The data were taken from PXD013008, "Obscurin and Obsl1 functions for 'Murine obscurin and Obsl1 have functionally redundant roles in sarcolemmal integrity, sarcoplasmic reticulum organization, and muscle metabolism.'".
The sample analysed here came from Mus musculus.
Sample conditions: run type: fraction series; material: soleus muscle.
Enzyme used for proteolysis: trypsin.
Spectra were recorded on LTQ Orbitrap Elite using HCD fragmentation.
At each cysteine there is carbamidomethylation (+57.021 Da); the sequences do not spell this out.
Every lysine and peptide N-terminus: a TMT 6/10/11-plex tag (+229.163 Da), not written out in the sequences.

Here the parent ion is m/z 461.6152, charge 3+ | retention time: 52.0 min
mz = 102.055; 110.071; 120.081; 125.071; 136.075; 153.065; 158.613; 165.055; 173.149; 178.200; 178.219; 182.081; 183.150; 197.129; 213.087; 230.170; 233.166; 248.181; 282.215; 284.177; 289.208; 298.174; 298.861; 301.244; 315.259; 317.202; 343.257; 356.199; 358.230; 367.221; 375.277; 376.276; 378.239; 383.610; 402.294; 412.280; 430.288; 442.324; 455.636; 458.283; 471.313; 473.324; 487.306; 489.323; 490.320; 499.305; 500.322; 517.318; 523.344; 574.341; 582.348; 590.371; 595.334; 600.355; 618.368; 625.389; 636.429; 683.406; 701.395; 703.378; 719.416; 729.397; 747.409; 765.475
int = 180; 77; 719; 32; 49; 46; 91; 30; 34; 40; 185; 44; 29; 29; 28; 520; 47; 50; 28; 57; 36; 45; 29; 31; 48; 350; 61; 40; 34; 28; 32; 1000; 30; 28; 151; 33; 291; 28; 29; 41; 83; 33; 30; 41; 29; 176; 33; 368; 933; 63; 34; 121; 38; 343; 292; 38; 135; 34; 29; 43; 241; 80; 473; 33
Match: SLSTELFK
Confidence in the match: 50%
Other contenders: SLSTEIFK - 50%
Measured neutral mass: 1381.824 Da
Fragment matches for the first candidate:
  376.276 y1
  523.344 y2
  120.081 immonium F
  230.170 intact tag
  747.409 b5
  517.318 b3
  317.202 b1
  600.355 b4-H2O
  618.368 b4
  430.288 b2
  719.416 a5
  102.055 immonium E
  499.305 b3-H2O
  402.294 a2
  636.429 y3
  590.371 a4
  729.397 b5-H2O
  489.323 a3
  289.208 a1
  412.280 b2-H2O
  765.475 y4